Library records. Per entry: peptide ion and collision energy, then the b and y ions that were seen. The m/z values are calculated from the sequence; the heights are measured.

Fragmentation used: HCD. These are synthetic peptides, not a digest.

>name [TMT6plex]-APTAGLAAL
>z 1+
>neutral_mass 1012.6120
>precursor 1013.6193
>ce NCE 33
|Peak|mass|Height|Annotation|
|---:|---:|---:|---:|
|1|203.139|1|y2|
|2|274.176|2|y3|
|3|301.207|100|b1|
|4|398.260|8|b2|
|5|499.308|28|b3|
|6|515.319|2|y6|
|7|570.345|41|b4|
|8|627.366|57|b5|
|9|713.419|36|y8|
|10|740.450|75|b6|
|11|811.488|74|b7|
|12|882.525|42|b8|

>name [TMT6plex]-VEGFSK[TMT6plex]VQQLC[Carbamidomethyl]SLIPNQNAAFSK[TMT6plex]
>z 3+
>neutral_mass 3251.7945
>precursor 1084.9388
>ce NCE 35
|Peak|mass|Height|Annotation|
|---:|---:|---:|---:|
|1|329.239|7|b1|
|2|376.276|11|y1|
|3|458.281|8|b2|
|4|463.308|19|y2|
|5|515.303|2|b3|
|6|553.834|5|b6^2+|
|7|610.376|21|y3|
|8|659.869|2|y10^2+|
|9|662.371|3|b4|
|10|667.398|14|b8^2+|
|11|681.413|20|y4|
|12|731.427|29|b9^2+|
|13|749.403|2|b5|
|14|752.450|13|y5|
|15|787.969|22|b10^2+|
|16|866.493|18|y6|
|17|867.984|32|b11^2+|
|18|896.485|2|y14^2+|
|19|911.500|69|b12^2+|
|20|968.042|57|b13^2+|
|21|994.552|7|y7|
|22|1024.584|34|b14^2+|
|23|1106.661|5|b6|
|24|1108.595|7|y8|
|25|1205.648|100|y9|
|26|1318.732|8|y10|
|27|1333.788|4|b8|
|28|1431.816|2|y11|
|29|1461.847|4|b9|
|30|1518.848|2|y12|
|31|1574.931|2|b10|
|32|1678.878|2|y13|
|33|1821.993|1|b12|
|34|1935.077|2|b13|

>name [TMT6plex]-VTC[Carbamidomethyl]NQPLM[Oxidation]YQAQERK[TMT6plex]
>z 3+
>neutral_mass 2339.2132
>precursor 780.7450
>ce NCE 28
|Peak|mass|Height|Annotation|
|---:|---:|---:|---:|
|1|266.692|100|y2^2+|
|2|329.239|100|b1|
|3|754.908|50|y10^2+|
|4|832.418|100|b5|
|5|1006.498|50|y14^2+|

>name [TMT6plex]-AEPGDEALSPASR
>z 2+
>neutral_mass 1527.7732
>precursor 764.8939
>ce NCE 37
|Peak|mass|Height|Annotation|
|---:|---:|---:|---:|
|1|175.119|25|y1|
|2|262.151|4|y2|
|3|301.207|41|b1|
|4|333.188|1|y3|
|5|430.250|99|b2|
|6|517.273|12|y5|
|7|527.303|2|b3|
|8|550.273|3|y11^2+|
|9|584.324|3|b4|
|10|630.357|6|y6|
|11|699.351|37|b5|
|12|701.394|23|y7|
|13|828.394|20|b6|
|14|830.437|53|y8|
|15|899.431|26|b7|
|16|945.464|5|y9|
|17|1002.485|7|y10|
|18|1012.515|15|b8|
|19|1099.547|100|b9|
|20|1228.580|11|y12|
|21|1267.637|2|b11|

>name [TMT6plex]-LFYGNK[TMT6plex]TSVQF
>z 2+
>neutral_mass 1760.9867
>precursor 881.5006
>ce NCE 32
|Peak|mass|Height|Annotation|
|---:|---:|---:|---:|
|1|166.086|2|y1|
|2|294.145|3|y2|
|3|343.254|48|b1|
|4|490.323|34|b2|
|5|591.358|17|b6^2+|
|6|641.882|25|b7^2+|
|7|653.386|17|b3|
|8|685.398|67|b8^2+|
|9|710.407|7|b4|
|10|734.932|75|b9^2+|
|11|798.961|100|b10^2+|
|12|824.450|8|b5|
|13|938.551|8|y6|
|14|1052.594|6|y7|
|15|1109.615|26|y8|
|16|1181.708|2|b6|
|17|1272.679|24|y9|
|18|1282.756|5|b7|
|19|1419.747|34|y10|
|20|1468.856|4|b9|

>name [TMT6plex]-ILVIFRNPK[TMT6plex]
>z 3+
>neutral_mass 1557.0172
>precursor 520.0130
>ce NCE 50
|Peak|mass|Height|Annotation|
|---:|---:|---:|---:|
|1|237.168|4|y2^2+|
|2|343.254|65|b1|
|3|372.240|1|y4^2+|
|4|376.276|39|y1|
|5|456.338|100|b2|
|6|473.328|49|y2|
|7|486.334|2|b6^2+|
|8|502.316|1|y6^2+|
|9|555.407|72|b3|
|10|587.371|8|y3|
|11|608.392|2|y8^2+|
|12|668.491|19|b4|
|13|743.473|3|y4|
|14|815.559|4|b5|
|15|890.541|1|y5|
|16|1003.625|1|y6|
|17|1215.777|1|y8|

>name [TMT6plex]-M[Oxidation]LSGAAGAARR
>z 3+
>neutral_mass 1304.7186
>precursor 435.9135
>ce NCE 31
|Peak|mass|Height|Annotation|
|---:|---:|---:|---:|
|1|166.114|3|y2^2+|
|2|175.119|100|y1|
|3|201.632|5|y3^2+|
|4|237.151|10|y4^2+|
|5|265.662|37|y5^2+|
|6|301.180|42|y6^2+|
|7|331.220|3|y2|
|8|336.699|12|y7^2+|
|9|365.209|32|y8^2+|
|10|377.206|18|b1|
|11|402.257|19|y3|
|12|408.725|29|y9^2+|
|13|465.267|46|y10^2+|
|14|473.294|7|y4|
|15|490.290|15|b2|
|16|530.316|52|y5|
|17|566.311|21|b10^2+|
|18|577.322|9|b3|
|19|601.353|23|y6|
|20|634.343|54|b4|
|21|705.380|46|b5|
|22|729.411|7|y8|
|23|776.417|7|b6|
|24|816.443|5|y9|
|25|833.439|5|b7|
|26|929.528|5|y10|

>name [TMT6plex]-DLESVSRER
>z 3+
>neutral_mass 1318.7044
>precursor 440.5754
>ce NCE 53
|Peak|mass|Height|Annotation|
|---:|---:|---:|---:|
|1|175.119|39|y1|
|2|230.635|1|y3^2+|
|3|304.162|10|y2|
|4|345.197|100|b1|
|5|367.201|2|y6^2+|
|6|458.281|20|b2|
|7|488.265|3|y8^2+|
|8|587.324|12|b3|
|9|646.363|2|y5|
|10|674.356|3|b4|

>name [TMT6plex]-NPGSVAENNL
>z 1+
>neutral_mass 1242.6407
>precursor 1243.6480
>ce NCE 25
|Peak|mass|Height|Annotation|
|---:|---:|---:|---:|
|1|344.213|43|b1|
|2|441.266|3|b2|
|3|498.287|8|b3|
|4|560.267|2|y5|
|5|585.319|16|b4|
|6|684.388|44|b5|
|7|755.425|29|b6|
|8|884.468|36|b7|
|9|900.442|100|y9|
|10|998.510|20|b8|
|11|1112.553|23|b9|

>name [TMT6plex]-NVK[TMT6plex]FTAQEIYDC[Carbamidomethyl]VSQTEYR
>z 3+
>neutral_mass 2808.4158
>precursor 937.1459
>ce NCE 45
|Peak|mass|Height|Annotation|
|---:|---:|---:|---:|
|1|175.119|73|y1|
|2|338.182|75|y2|
|3|344.213|100|b1|
|4|392.185|6|y6^2+|
|5|400.773|33|b3^2+|
|6|443.282|45|b2|
|7|467.225|12|y3|
|8|474.308|33|b4^2+|
|9|524.831|67|b5^2+|
|10|560.350|48|b6^2+|
|11|568.273|13|y4|
|12|624.379|74|b7^2+|
|13|688.901|78|b8^2+|
|14|696.331|10|y5|
|15|745.443|18|b9^2+|
|16|783.363|30|y6|
|17|800.539|21|b3|
|18|882.432|16|y7|
|19|884.488|14|b11^2+|
|20|947.608|13|b4|
|21|1042.462|71|y8|
|22|1048.656|11|b5|
|23|1119.693|9|b6|
|24|1157.489|19|y9|
|25|1320.552|20|y10|
|26|1376.794|6|b8|
|27|1433.637|6|y11|

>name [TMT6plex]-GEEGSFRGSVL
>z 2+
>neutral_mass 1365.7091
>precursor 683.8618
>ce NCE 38
|Peak|mass|Height|Annotation|
|---:|---:|---:|---:|
|1|132.102|13|y1|
|2|231.170|27|y2|
|3|287.192|22|b1|
|4|416.234|50|b2|
|5|496.754|86|b7^2+|
|6|525.264|17|b8^2+|
|7|531.325|7|y5|
|8|545.277|55|b3|
|9|568.780|47|b9^2+|
|10|602.298|30|b4|
|11|618.315|60|b10^2+|
|12|678.393|11|y6|
|13|689.330|100|b5|
|14|765.425|7|y7|
|15|822.447|73|y8|
|16|836.399|58|b6|
|17|951.489|49|y9|
|18|1080.532|18|y10|

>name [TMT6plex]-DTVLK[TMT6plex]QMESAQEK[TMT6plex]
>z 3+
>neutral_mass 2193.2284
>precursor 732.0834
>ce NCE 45
|Peak|mass|Height|Annotation|
|---:|---:|---:|---:|
|1|345.197|100|b1|
|2|376.276|65|y1|
|3|446.245|70|b2|
|4|505.318|18|y2|
|5|508.331|14|b5^2+|
|6|545.313|56|b3|
|7|572.361|15|b6^2+|
|8|633.377|9|y3|
|9|637.881|3|b7^2+|
|10|658.397|29|b4|
|11|702.402|8|b8^2+|
|12|704.414|10|y4|
|13|745.918|5|b9^2+|
|14|781.437|2|b10^2+|
|15|791.446|9|y5|
|16|825.468|2|y10^2+|
|17|920.489|4|y6|
|18|1015.655|3|b5|
|19|1051.529|5|y7|
|20|1143.714|2|b6|
|21|1179.588|2|y8|

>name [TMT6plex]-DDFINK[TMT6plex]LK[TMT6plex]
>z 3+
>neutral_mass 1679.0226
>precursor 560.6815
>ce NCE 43
|Peak|mass|Height|Annotation|
|---:|---:|---:|---:|
|1|345.197|38|b1|
|2|376.276|62|y1|
|3|423.812|10|y3^2+|
|4|460.224|100|b2|
|5|480.834|17|y4^2+|
|6|489.360|34|y2|
|7|537.376|8|y5^2+|
|8|596.342|20|b6^2+|
|9|607.292|38|b3|
|10|610.910|33|y6^2+|
|11|652.884|8|b7^2+|
|12|668.424|17|y7^2+|
|13|720.377|20|b4|
|14|834.419|14|b5|
|15|846.618|2|y3|
|16|960.661|7|y4|

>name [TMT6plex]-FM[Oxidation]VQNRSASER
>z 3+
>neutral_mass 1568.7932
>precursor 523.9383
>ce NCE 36
|Peak|mass|Height|Annotation|
|---:|---:|---:|---:|
|1|175.119|40|y1|
|2|304.162|2|y2|
|3|353.186|2|y6^2+|
|4|377.239|8|b1|
|5|391.194|6|y3|
|6|410.207|2|y7^2+|
|7|462.231|9|y4|
|8|511.276|2|b6^2+|
|9|524.274|100|b2|
|10|549.263|20|y5|
|11|590.311|3|b8^2+|
|12|597.288|1|y10^2+|
|13|623.342|4|b3|
|14|633.827|3|b9^2+|
|15|698.348|8|b10^2+|
|16|751.401|2|b4|
|17|865.444|1|b5|